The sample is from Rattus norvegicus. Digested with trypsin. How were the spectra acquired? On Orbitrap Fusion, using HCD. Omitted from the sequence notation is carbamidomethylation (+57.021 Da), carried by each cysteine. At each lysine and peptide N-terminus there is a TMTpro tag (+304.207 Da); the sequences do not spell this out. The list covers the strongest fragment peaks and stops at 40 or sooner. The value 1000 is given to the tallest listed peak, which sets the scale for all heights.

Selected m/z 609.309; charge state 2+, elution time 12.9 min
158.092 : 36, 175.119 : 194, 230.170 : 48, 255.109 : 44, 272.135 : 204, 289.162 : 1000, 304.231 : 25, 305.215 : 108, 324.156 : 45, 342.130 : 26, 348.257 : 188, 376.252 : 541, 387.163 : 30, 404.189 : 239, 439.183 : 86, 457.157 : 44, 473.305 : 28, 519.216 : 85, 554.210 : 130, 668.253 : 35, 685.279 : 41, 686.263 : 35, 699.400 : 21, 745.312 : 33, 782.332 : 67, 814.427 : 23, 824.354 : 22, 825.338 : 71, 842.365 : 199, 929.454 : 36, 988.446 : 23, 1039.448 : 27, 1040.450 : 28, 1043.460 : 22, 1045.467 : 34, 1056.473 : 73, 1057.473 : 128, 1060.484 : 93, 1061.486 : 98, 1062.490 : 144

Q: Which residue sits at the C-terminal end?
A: Arginine (R).

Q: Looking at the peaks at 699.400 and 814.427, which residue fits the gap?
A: The difference is 115.027, which corresponds to aspartate (D), residue mass 115.027.

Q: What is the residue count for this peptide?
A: 8 amino acid residues.

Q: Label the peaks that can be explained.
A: 175.12 is y1, 289.16 is y2, 404.19 is y3, 519.22 is y4, 745.31 is y6, 842.37 is y7, 376.25 is b1, 473.31 is b2, 699.40 is b4, 814.43 is b5, 929.45 is b6, 158.09 is y1-NH3, 272.14 is y2-NH3, 387.16 is y3-NH3, 824.35 is y7-H2O, 825.34 is y7-NH3, 348.26 is a1, 324.16 is int PPE, 342.13 is int PED, 439.18 is int PPED, 457.16 is int PEDD, 554.21 is int PPEDD, 668.25 is int PPEDDN, 305.22 is cleaved tag

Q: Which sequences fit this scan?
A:
- APPEDDNR (high)